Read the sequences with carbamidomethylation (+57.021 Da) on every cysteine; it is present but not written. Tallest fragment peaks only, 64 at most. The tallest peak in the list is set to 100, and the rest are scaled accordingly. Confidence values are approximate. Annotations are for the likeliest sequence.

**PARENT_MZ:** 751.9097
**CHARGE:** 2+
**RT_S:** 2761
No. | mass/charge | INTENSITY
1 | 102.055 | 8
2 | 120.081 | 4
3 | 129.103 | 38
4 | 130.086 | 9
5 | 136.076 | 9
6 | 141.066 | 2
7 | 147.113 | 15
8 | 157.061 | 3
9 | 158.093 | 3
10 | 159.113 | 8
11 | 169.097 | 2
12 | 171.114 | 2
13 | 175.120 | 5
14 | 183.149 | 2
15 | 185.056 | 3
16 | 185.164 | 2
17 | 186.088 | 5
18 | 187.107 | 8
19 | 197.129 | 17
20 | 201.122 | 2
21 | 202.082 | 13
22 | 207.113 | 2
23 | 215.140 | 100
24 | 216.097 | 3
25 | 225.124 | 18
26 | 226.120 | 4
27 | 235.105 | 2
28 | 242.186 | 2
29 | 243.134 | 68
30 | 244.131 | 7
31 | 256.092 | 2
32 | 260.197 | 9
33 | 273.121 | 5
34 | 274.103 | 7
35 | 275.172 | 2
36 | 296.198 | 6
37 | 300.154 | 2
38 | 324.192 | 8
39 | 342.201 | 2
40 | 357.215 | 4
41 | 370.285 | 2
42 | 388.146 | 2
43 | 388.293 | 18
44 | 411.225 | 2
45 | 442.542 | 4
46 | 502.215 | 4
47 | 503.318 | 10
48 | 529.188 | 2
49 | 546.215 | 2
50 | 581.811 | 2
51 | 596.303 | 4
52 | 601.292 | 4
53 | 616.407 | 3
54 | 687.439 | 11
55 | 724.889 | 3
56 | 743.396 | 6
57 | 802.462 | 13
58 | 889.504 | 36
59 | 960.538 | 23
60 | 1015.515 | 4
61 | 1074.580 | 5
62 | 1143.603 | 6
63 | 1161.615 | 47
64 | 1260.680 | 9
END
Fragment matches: 102.055: a(1), 129.103: y(1)-H2O, 130.086: y(1)-NH3, 147.113: y(1), 158.093: int NA-CO, 159.113: int VS-CO, 169.097: int VS-H2O, 186.088: int NA, 187.107: int VS, 202.082: int SN, 215.140: a(2), 225.124: b(2)-H2O, 242.186: y(2)-H2O, 243.134: b(2), 244.131: int DK, 256.092: int ASD-H2O, 260.197: y(2), 273.121: int SNA, 274.103: int ASD, 300.154: int DAL, 324.192: b(3)-H2O, 342.201: b(3), 357.215: int LDK, 370.285: y(3)-H2O, 388.146: int NASD, 388.293: y(3), 411.225: b(4)-H2O, 503.318: y(4), 596.303: b(6)-H2O, 616.407: y(5), 687.439: y(6), 743.396: precursor-NH3++, 802.462: y(7), 889.504: y(8), 960.538: y(9), 1074.580: y(10), 1143.603: y(11)-H2O, 1161.615: y(11), 1260.680: y(12)
Suggested sequence: ELVSNASDALDKLK
Match confidence: 0.90
Runners-up: EIVSNASDALDKLK [0.10]
Chemical formula: C64H111N17O24
Theoretical neutral mass: 1501.7988 Da
Precursor error: +4.0 ppm
Share of listed intensity explained: 85%
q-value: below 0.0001
Order taken from the database: E1-L2

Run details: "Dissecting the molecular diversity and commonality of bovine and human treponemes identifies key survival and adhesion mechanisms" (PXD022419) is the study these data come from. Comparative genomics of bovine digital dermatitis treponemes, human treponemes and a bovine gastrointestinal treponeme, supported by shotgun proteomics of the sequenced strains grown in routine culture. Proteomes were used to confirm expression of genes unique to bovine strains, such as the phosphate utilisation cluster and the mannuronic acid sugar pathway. Sample details: material: cell pellet. Peptides were produced with trypsin as the protease. Acquired on Q Exactive.